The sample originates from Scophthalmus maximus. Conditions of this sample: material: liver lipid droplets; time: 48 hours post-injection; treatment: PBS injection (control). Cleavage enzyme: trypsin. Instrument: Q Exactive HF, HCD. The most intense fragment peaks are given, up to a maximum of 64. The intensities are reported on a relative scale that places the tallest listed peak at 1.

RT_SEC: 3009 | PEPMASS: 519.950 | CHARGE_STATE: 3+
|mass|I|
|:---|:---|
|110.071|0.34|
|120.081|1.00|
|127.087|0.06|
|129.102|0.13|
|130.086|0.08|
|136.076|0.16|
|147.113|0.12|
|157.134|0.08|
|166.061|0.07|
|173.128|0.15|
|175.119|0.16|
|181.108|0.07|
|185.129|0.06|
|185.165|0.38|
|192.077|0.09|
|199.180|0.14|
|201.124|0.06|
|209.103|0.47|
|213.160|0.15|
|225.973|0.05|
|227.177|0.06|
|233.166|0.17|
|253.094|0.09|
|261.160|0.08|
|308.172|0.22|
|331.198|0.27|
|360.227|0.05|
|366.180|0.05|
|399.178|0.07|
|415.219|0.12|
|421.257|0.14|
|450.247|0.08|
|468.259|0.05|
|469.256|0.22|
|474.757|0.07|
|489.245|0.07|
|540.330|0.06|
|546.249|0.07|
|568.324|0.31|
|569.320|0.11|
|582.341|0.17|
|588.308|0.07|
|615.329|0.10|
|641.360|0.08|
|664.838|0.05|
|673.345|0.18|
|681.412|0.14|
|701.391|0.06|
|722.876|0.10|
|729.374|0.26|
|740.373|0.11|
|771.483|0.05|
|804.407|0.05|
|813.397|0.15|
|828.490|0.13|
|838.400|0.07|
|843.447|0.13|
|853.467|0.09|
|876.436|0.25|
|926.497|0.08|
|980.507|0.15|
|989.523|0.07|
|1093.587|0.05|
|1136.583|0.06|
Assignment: LVDHLHNFIFFR (99%)
Mods: none
Explained intensity: 38%
Cleavages seen: 9 of 11
Order taken from the database: D3-H4
Annotation: 110.071 imm H | 120.081 imm F | 175.119 y1 | 185.165 a2 | 213.160 b2 | 366.180 int. DHL | 399.178 int. HNF | 415.219 b7^2 | 469.256 y3 | 582.341 y4 | 664.838 y10-NH3^2 | 673.345 y10^2 | 722.876 y11^2 | 843.447 y6 | 980.507 y7 | 1093.587 y8
Likely interfering peptide: AHVLFIFNFHPSK (3+), giving 147.113 y1 | 209.103 b2 | 308.172 b3 | 331.198 y3 | 421.257 b4 | 468.259 y4 | 568.324 b5 | 615.329 y5 | 681.412 b6 | 876.436 y7 | 989.523 y8 | 1136.583 y9